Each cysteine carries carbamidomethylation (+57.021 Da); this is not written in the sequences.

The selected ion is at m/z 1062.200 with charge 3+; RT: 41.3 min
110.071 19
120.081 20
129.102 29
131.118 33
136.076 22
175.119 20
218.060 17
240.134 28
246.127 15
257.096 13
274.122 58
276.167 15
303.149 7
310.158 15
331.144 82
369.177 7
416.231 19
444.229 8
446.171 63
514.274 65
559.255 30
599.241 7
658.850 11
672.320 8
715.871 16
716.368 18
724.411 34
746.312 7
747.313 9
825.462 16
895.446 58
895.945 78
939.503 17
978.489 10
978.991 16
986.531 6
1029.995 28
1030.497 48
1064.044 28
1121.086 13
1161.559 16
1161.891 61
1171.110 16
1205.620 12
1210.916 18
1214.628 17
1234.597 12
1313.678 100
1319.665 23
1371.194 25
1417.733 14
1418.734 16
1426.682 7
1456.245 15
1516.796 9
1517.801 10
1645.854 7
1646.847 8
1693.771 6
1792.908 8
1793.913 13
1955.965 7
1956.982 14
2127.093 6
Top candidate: ICGLDPTSTLGIYFEVVNQ[Deamidated]HNTPIPQGGR
Certainty: likely
Lower-ranked matches: ICGLDPTSTLGIYFEVVN[Deamidated]QHNTPIPQGGR [unlikely]; ICGLDPTSTLGIYFEVVNQHN[Deamidated]TPIPQGGR [unlikely]
Protein: Protein transport protein Sec23B (SEC23B, Q15437)
Protein positions: 450-478
Fragment assignments for the leading candidate:
110.071 19 imm(H)
120.081 20 imm(F)
129.102 29 ?
131.118 33 ?
136.076 22 imm(Y)
175.119 20 y1
218.060 17 int. CG
240.134 28 ?
246.127 15 a2
257.096 13 ?
274.122 58 b2
276.167 15 ?
303.149 7 a3
310.158 15 ?
331.144 82 b3
369.177 7 ?
416.231 19 ?
444.229 8 b4
446.171 63 ?
514.274 65 y5
559.255 30 b5
599.241 7 ?
658.850 11 ?
672.320 8 ?
715.871 16 ?
716.368 18 ?
724.411 34 y7
746.312 7 ?
747.313 9 ?
825.462 16 y8
895.446 58 ?
895.945 78 ?
939.503 17 y9
978.489 10 ?
978.991 16 y17^2
986.531 6 ?
1029.995 28 ?
1030.497 48 ?
1064.044 28 y19^2
1121.086 13 ?
1161.559 16 ?
1161.891 61 ?
1171.110 16 y21^2
1205.620 12 y11
1210.916 18 ?
1214.628 17 y22^2
1234.597 12 ?
1313.678 100 y24^2
1319.665 23 y12
1371.194 25 y25^2
1417.733 14 ?
1418.734 16 y13
1426.682 7 ?
1456.245 15 y27^2
1516.796 9 ?
1517.801 10 y14
1645.854 7 ?
1646.847 8 y15
1693.771 6 ?
1792.908 8 ?
1793.913 13 y16
1955.965 7 ?
1956.982 14 y17
2127.093 6 y19

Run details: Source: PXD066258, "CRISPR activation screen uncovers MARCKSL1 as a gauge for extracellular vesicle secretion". Organism(s): Homo sapiens. The proteins were cleaved with trypsin. Tandem mass spectra were obtained by HCD.